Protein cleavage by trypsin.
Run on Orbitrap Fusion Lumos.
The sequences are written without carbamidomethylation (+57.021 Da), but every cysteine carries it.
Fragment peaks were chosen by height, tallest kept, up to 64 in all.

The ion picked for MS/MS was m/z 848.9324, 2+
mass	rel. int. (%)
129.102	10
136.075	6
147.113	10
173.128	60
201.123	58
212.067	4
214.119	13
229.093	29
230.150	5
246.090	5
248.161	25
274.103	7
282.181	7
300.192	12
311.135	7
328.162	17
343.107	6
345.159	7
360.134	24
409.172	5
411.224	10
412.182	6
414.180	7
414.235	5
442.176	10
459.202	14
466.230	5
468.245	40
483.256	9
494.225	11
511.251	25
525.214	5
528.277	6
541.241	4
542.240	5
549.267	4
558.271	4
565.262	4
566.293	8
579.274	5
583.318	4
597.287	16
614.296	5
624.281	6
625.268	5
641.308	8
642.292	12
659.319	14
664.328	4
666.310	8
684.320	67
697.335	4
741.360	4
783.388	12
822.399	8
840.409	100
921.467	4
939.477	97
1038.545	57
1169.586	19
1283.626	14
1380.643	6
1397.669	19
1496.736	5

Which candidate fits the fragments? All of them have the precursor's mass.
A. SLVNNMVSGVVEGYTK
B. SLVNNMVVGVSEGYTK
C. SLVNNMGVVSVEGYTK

Candidate B: SLVNNMVVGVSEGYTK.

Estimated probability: 0.99
Fragment assignments: 147.113 -> y1 | 248.161 -> y2 | 411.224 -> y3 | 468.245 -> y4 | 597.287 -> y5 | 684.320 -> y6 | 783.388 -> y7 | 840.409 -> y8 | 939.477 -> y9 | 1038.545 -> y10 | 1169.586 -> y11 | 1283.626 -> y12 | 1397.669 -> y13 | 1496.736 -> y14 | 201.123 -> b2 | 300.192 -> b3 | 414.235 -> b4 | 528.277 -> b5 | 659.319 -> b6 | 129.102 -> y1-H2O | 230.150 -> y2-H2O | 579.274 -> y5-H2O | 666.310 -> y6-H2O | 822.399 -> y8-H2O | 921.467 -> y9-H2O | 1380.643 -> y13-NH3 | 282.181 -> b3-H2O | 511.251 -> b5-NH3 | 641.308 -> b6-H2O | 642.292 -> b6-NH3 | 741.360 -> b7-NH3 | 173.128 -> a2 | 214.119 -> int(VN) | 229.093 -> int(NN) | 246.090 -> int(NM) | 274.103 -> int(SEG) | 328.162 -> int(VNN) | 345.159 -> int(NMV) | 360.134 -> int(NNM) | 459.202 -> int(VNNM) | 136.075 -> imm(Y)